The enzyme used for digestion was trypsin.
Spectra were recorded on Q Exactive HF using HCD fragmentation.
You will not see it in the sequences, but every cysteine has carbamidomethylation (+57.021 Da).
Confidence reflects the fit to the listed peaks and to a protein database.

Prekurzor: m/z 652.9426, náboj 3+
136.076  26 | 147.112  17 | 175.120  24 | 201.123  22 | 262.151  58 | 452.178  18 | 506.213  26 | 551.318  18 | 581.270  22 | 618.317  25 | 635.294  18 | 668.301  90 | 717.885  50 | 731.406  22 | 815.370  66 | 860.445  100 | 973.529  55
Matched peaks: {"175.120": "y1 +R", "262.151": "y2 +S", "581.270": "y5 +GFD", "668.301": "y6 +S", "815.370": "y7 +F", "506.213": "b9²⁺"}
Likeliest peptide: KHGDEDTNNMFSGFDSR, 0.90
PTMs: none | Chemical formula: C80H117N25O31S | Calculated mass: 1955.8068 Da | Bond coverage: 6 of 16 | Precursor neutral mass: 1955.806 Da | Residues whose order the peaks leave open: K1-N9, G13-D15